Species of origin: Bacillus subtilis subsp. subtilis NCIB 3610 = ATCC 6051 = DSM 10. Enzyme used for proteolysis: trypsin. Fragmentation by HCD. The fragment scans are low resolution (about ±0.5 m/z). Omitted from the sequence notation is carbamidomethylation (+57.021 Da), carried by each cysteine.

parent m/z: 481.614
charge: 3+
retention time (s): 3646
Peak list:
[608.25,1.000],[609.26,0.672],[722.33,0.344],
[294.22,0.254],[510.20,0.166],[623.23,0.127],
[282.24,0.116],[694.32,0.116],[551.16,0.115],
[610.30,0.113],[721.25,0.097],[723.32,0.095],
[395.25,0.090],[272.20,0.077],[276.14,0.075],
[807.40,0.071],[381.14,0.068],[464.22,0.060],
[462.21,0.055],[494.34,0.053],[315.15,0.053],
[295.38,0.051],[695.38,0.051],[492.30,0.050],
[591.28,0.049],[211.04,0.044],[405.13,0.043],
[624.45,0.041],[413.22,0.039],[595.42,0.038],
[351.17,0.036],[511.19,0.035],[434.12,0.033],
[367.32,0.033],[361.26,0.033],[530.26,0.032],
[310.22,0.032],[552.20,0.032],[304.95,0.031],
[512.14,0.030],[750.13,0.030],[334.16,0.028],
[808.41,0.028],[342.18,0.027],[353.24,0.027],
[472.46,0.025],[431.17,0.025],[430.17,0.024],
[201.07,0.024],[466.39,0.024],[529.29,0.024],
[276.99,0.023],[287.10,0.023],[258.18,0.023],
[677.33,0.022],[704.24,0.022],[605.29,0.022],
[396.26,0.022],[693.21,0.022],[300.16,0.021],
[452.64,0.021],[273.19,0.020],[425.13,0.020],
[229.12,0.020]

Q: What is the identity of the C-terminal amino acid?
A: K = lysine.

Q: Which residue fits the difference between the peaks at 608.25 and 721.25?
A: The observed gap, 113.00, agrees with the residue mass of leucine or isoleucine (L/I), 113.08.

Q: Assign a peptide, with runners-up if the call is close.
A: {"VPLALDLLGAGEFK": 0.99}

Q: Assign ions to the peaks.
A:
mz,ion
608.25,y6
722.33,b7
294.22,y2
282.24,a3
694.32,a7
551.16,y5
721.25,y7
723.32,b7 isotope
381.14,b4
405.13,y3-H2O
552.20,y5 isotope

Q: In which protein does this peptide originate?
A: Biofilm-surface layer protein A (bslA, P71014), residues 117 to 130.

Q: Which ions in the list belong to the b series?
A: b4 and b7.

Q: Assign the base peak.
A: m/z 608.25 is y6: the last 6 residues (GAGEFK), charge 1+.

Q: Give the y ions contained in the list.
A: y2, y5, y6 and y7.